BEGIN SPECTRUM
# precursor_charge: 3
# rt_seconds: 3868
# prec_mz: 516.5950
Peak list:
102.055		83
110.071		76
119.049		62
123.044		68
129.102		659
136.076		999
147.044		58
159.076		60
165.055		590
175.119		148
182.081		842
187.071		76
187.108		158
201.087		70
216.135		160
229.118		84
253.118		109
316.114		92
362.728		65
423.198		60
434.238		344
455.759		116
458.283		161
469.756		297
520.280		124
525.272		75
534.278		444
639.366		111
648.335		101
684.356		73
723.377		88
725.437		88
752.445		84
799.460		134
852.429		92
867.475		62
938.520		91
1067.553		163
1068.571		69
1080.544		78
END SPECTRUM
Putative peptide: SKTKGHLDAELDAY (confidence 99%)
Modified residues: none; Molecular formula: C67H106N18O24; Monoisotopic mass: 1546.7627 Da; Mass error: +0.3 ppm; Bond coverage: 8 of 13; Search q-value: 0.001; Source protein: Chromatin target of PRMT1 protein (CHTOP, Q9Y3Y2); Neutral mass: 1546.763 Da
Annotation: 136.076 imm Y, 182.081 y1, 534.278 b10++, 434.238 b8++, 469.756 b9++, 1067.553 b10, 216.135 b2, 639.366 b6, 253.118 y2, 648.335 b12++, 316.114 internal-DAE, 938.520 b9, 229.118 internal-LD, 752.445 b7, 102.055 imm E, 187.071 internal-DA, 110.071 imm H, 525.272 b10-H2O++, 201.087 internal-AE, 867.475 b8, 159.076 internal-DA-CO, 423.198 internal-GHLD

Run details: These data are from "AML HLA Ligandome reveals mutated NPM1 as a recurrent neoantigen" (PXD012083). Species sampled: Homo sapiens. Sample details: material: peripheral blood mononuclear cells; clinical group: acute myeloid leukemia; extract: HLA-bound peptides (immunoprecipitation). There was no protease digestion in this experiment. The technique used to fragment the peptides was HCD.